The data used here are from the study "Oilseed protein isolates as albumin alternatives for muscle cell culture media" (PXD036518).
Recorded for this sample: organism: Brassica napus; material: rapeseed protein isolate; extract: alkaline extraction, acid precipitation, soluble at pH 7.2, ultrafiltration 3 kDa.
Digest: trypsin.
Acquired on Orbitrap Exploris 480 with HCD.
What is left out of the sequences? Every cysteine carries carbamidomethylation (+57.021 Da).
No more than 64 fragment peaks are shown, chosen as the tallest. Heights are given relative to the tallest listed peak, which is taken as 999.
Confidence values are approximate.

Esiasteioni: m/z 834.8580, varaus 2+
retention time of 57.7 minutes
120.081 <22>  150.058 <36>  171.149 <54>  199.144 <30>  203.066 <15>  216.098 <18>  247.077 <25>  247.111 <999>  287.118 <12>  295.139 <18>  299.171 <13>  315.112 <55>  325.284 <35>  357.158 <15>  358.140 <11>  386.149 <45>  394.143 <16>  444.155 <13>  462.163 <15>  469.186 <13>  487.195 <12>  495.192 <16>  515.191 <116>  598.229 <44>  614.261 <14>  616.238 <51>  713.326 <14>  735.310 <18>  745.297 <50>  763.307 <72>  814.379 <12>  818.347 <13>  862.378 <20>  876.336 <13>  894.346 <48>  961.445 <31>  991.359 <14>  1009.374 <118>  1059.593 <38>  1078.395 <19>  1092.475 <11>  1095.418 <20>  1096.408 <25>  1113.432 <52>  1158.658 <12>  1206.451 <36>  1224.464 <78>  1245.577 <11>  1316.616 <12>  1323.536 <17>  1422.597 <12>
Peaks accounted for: imm F (120.081), y1 (150.058), a2 (171.149), b2 (199.144), int. DS (203.066), int. SQ (216.098), y2 (247.111), int. PGC (315.112), y3-H2O (357.158), y3-NH3 (358.140), int. PGCA (386.149), int. FMD (394.143), int. CAET (462.163), int. TFMD (495.192), int. PGCAE (515.191), int. PGCAET (616.238), b7 (713.326), b8 (814.379), b9 (961.445), b10 (1092.475), b13 (1422.597)
Candidate: VVPGCAETFMDSQPM 99%
Mods: only the fixed ones | Elemental formula: C70H109N17O24S3 | Calculated monoisotopic mass: 1667.6994 Da | Mass error: +1.3 ppm | Cleavages seen: 7 of 14 | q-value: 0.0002 | Neutral mass: 1667.701 Da | Specificity: one end was not made by the enzyme